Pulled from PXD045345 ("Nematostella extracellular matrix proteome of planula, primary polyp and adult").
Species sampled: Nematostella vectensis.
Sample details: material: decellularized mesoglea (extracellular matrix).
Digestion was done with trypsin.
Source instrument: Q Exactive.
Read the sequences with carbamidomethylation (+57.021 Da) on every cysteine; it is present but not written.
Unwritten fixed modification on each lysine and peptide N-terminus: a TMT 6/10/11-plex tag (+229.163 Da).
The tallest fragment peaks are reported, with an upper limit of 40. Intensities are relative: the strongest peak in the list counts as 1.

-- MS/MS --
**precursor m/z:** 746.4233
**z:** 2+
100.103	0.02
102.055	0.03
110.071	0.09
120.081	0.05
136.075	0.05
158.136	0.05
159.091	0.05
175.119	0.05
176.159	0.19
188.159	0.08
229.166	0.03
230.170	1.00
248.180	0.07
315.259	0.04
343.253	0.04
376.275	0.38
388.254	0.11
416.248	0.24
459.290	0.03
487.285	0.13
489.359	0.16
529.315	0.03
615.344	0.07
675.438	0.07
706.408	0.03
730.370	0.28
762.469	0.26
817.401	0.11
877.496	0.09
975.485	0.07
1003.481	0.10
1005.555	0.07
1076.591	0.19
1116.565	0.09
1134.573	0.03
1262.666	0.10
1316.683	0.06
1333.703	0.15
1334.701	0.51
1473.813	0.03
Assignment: WAQDSWLK 0.99
Mods: only the fixed ones | Chemical formula: C65[13C]8H108N14[15N]2O17 | Calculated mass: 1490.8287 Da | Precursor mass error: +2.2 ppm | Bonds covered: 7 of 7 | Species: Nematostella vectensis | Observed mass: 1490.832 Da
Assigned peaks: 376.275 y1, 489.359 y2, 675.438 y3, 762.469 y4, 877.496 y5, 1005.555 y6, 1076.591 y7, 416.248 b1, 487.285 b2, 615.344 b3, 730.370 b4, 817.401 b5, 1003.481 b6, 1116.565 b7, 388.254 a1, 459.290 a2, 975.485 a6, 159.091 immonium W, 230.170 intact tag